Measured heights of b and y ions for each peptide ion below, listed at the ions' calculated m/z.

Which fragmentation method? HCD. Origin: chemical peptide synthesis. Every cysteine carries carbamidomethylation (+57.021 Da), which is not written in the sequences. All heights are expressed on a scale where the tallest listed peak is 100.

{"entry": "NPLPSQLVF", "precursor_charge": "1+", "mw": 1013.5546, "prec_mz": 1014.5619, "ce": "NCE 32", "mz": [166.086, 212.103, 265.155, 325.187, 378.239, 422.240, 506.297, 509.272, 637.330, 690.382, 750.414, 803.466, 849.483, 900.519], "rel_int": [2.0, 48.0, 3.0, 100.0, 2.0, 10.0, 4.0, 11.0, 17.0, 76.0, 31.0, 11.0, 17.0, 9.0], "ion": ["y1", "b2", "y2", "b3", "y3", "b4", "y4", "b5", "b6", "y6", "b7", "y7", "b8", "y8"]}

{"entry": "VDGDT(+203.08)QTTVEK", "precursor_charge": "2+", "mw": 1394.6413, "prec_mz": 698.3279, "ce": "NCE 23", "mz": [147.113, 215.103, 272.124, 276.155, 375.224, 387.151, 476.271, 577.319, 705.378, 1009.505, 1181.553], "rel_int": [25.0, 100.0, 12.0, 30.0, 21.0, 34.0, 34.0, 47.0, 35.0, 9.0, 26.0], "ion": ["y1", "b2", "b3", "y2", "y3", "b4", "y4", "y5", "y6", "y7", "y9"]}

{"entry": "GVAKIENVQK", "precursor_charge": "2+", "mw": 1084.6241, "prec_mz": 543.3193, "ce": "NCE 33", "mz": [147.113, 157.097, 228.134, 275.171, 356.229, 356.703, 374.240, 429.756, 465.274, 469.313, 488.283, 598.356, 617.325, 712.399, 730.409, 811.467, 858.504, 929.541, 939.526], "rel_int": [50.0, 43.0, 20.0, 22.0, 7.0, 4.0, 9.0, 26.0, 36.0, 27.0, 18.0, 14.0, 44.0, 44.0, 100.0, 23.0, 36.0, 42.0, 7.0], "ion": ["y1", "b2", "b3", "y2", "b4", "b7++", "y3", "y7++", "y8++", "b5", "y4", "b6", "y5", "b7", "y6", "b8", "y7", "y8", "b9"]}

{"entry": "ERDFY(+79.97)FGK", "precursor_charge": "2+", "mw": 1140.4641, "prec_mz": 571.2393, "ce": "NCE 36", "mz": [147.113, 204.134, 286.151, 351.203, 396.142, 401.178, 506.718, 548.246, 594.232, 741.301, 791.276, 856.328, 938.344, 995.366], "rel_int": [74.0, 100.0, 19.0, 47.0, 6.0, 45.0, 20.0, 77.0, 17.0, 13.0, 59.0, 16.0, 14.0, 49.0], "ion": ["y1", "y2", "b2", "y3", "b5++", "b3", "y7++", "b4", "y4", "y5", "b5", "y6", "b6", "b7"]}